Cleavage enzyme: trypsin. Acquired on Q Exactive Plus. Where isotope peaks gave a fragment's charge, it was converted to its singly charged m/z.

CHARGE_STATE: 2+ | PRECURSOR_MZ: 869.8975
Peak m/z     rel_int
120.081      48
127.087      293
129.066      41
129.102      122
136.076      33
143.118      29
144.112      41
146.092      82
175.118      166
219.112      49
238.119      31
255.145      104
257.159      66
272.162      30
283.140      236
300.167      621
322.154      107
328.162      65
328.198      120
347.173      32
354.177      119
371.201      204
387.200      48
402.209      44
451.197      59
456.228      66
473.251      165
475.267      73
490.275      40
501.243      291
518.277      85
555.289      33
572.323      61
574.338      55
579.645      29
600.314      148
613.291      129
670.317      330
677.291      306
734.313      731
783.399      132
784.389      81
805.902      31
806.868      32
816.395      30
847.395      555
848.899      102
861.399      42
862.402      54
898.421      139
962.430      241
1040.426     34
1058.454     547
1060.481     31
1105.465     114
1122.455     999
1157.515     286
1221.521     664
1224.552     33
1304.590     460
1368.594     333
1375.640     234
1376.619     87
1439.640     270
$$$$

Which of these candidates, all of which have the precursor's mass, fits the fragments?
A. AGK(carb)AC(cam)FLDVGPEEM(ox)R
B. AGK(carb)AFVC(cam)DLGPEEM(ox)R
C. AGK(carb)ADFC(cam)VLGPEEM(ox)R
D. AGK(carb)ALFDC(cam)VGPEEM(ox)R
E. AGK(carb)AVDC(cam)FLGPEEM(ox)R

Option B. Number of matched b and y ions: 10 for A, 15 for B, 11 for C, 10 for D and 11 for E.

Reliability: 90%
Fragment annotation: 120.081 = immonium F, 129.066 = b2, 175.118 = y1, 219.112 = internal AF, 283.140 = b3-NH3, 300.167 = b3, 322.154 = y2, 354.177 = b4-NH3, 371.201 = b4, 387.200 = y3-CH4SO, 451.197 = y3, 490.275 = a5, 501.243 = b5-NH3, 518.277 = b5, 600.314 = b6-NH3, 613.291 = y5-CH4SO, 670.317 = y6-CH4SO, 677.291 = y5, 734.313 = y6, 783.399 = y7-CH4SO, 847.395 = y7, 898.421 = y8-CH4SO, 962.430 = y8, 1058.454 = y9-CH4SO, 1122.455 = y9, 1221.521 = y10, 1304.590 = y11-CH4SO, 1368.594 = y11, 1439.640 = y12